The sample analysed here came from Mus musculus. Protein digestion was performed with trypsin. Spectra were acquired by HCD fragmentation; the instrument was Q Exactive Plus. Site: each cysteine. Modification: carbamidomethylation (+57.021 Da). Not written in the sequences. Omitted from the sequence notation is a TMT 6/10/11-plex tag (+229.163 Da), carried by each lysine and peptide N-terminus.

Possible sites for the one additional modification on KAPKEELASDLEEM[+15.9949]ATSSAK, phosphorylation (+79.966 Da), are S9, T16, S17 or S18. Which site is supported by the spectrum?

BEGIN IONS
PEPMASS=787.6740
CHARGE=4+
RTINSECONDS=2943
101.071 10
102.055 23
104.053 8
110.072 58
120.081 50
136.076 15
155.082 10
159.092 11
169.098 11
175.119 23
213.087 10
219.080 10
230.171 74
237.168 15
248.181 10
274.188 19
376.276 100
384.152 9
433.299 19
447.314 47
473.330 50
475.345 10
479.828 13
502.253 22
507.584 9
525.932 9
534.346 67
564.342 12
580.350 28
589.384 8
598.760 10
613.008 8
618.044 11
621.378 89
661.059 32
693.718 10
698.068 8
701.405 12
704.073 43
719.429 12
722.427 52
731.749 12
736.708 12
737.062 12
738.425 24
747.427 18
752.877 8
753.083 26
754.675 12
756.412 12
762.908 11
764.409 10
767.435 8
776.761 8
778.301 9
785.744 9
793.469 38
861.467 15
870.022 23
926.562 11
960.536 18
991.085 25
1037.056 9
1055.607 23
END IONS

The site that agrees with b12^3+ at 693.718, y5 at 722.427 and y6 at 793.469 is S9 and not T16. The modification must be on S9, not on S17, to fit y4 at 621.378, y5 at 722.427 and y6 at 793.469. Evidence: y3 at 534.346, y4 at 621.378 and y5 at 722.427. Fits S9. Does not fit S18. The modification lies on S9, hence KAPKEELAS[+79.9663]DLEEM[+15.9949]ATSSAK.

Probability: 0.99
Ions assigned: E immonium 102.055; M immonium 104.053; intact tag 230.171; y1 376.276; y2 447.314; y3 534.346; b10^3+ 613.008; y4 621.378; b12^3+ 693.718; y5 722.427; b14^3+ 785.744; y6 793.469; b10-H3PO4^2+ 870.022; b11-H3PO4^2+ 926.562; b12-H3PO4^2+ 991.085; b13-H3PO4^2+ 1055.607